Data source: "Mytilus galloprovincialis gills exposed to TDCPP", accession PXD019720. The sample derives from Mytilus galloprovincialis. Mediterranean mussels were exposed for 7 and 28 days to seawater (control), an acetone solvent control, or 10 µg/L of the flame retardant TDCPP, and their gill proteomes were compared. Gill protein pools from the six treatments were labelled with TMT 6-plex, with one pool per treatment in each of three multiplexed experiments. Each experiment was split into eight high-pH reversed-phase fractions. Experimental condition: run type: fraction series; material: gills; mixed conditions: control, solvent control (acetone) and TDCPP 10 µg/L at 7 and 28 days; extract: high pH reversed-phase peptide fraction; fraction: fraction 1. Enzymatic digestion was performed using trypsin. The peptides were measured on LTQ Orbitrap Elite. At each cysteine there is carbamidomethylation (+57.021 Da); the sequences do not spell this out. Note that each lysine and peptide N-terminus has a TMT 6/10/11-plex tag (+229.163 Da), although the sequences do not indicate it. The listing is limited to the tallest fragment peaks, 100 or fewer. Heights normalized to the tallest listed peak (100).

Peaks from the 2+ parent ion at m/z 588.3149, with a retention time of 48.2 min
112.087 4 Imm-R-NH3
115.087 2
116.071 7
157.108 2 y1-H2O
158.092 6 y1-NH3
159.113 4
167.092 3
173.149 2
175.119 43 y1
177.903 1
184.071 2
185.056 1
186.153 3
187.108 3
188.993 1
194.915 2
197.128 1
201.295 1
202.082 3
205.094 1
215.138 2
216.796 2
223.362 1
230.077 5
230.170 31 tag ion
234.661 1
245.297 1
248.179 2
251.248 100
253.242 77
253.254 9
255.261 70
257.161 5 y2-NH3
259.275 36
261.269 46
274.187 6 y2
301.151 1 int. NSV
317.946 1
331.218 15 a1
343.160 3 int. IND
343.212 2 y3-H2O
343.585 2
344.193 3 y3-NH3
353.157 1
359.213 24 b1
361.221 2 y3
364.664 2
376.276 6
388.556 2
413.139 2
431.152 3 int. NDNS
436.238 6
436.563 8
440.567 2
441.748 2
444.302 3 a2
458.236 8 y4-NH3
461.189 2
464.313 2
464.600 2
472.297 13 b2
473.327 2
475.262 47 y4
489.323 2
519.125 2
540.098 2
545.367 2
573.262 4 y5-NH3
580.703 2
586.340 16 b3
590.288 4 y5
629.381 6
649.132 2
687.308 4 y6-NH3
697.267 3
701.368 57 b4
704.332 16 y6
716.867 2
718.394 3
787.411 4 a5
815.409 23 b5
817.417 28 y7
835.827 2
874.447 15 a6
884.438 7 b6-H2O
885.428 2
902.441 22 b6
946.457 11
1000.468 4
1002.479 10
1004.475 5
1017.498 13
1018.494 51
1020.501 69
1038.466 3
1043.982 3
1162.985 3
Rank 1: EINDNSVR
Conf.: 0.99
Elemental formula: C45[13C]4H83N14[15N]O18
Share of listed intensity explained: 40%
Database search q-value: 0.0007
Source protein: Uncharacterized protein (AM593_08280, A0A3L5TT80)
Protein positions: 297-304
Species: Mytilus galloprovincialis
Order not shown by the fragments: none